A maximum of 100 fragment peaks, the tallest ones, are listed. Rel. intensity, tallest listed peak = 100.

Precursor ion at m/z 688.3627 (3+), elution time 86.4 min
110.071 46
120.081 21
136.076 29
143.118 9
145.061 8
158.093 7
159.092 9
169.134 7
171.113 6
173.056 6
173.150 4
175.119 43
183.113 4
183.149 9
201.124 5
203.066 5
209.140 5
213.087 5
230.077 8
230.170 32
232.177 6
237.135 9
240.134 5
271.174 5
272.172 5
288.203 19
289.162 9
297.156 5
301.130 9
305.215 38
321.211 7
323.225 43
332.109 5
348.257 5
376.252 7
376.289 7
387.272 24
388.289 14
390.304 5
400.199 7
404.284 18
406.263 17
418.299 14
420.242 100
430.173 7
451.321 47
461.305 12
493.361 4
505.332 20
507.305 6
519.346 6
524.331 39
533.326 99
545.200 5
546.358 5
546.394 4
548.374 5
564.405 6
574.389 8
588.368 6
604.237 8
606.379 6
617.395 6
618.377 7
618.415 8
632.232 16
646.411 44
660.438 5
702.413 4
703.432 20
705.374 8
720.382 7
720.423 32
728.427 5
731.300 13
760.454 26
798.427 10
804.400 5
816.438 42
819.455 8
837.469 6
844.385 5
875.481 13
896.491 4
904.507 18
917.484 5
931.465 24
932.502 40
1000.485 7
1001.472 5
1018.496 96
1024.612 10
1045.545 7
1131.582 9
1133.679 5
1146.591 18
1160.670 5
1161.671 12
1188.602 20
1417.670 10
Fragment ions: 175.119 [y1 +R] | 288.203 [y2 +I] | 387.272 [y3 +V] | 524.331 [y4 +H] | 816.438 [y6 +EY] | 931.465 [y7 +D] | 1018.496 [y8 +S] | 1131.582 [y9 +I] | 1188.602 [y10 +G] | 1417.670 [y13 +GGN[+0.9840]] | 420.242 [b1 +[+304.2071]-D] | 533.326 [b2 +I] | 646.411 [b3 +L] | 703.432 [b4 +G] | 760.454 [b5 +G] | 875.481 [b6 +N[+0.9840]] | 932.502 [b7 +G] | 158.093 [y1-NH3] | 271.174 [y2-NH3] | 507.305 [y4-NH3] | 798.427 [y6-H2O] | 1000.485 [y8-H2O] | 1001.472 [y8-NH3] | 505.332 [a2] | 618.415 [a3] | 904.507 [a7] | 143.118 [int. LG-CO] | 145.061 [int. GN[+0.9840]-CO] | 171.113 [int. LG] | 173.056 [int. GN[+0.9840]] | 183.113 [int. IS-H2O] | 201.124 [int. IS] | 203.066 [int. SD] | 209.140 [int. HV-CO] | 230.077 [int. GGN[+0.9840]] | 237.135 [int. HV] | 301.130 [int. YH] | 332.109 [int. SDE] | 400.199 [int. YHV] | 430.173 [int. EYH] | 545.200 [int. DEYH] | 110.071 [Imm-H] | 136.076 [Imm-Y] | 305.215 [intact tag]
Sequences that fit:
#1 [+304.2071]-DILGGN[+0.9840]GISDEYHVIR (very strong)
Modified residues: a TMTpro tag on the N-terminus and deamidation on N6
Chemical formula: C84[13C]7H144N22[15N]2O30
Precursor mass error: +0.3 ppm
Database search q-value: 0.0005
Organism: Mus musculus
Observed mass: 2062.066 Da
Stretches of unproven order: E11-Y12

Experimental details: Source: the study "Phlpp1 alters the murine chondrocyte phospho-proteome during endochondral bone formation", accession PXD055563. The origin of the sample is Mus musculus. Conditions of this sample: material: chondrocytes; extract: total protein (unenriched); fraction: 07. Cleavage enzyme: trypsin. Which instrument? Orbitrap Fusion Lumos.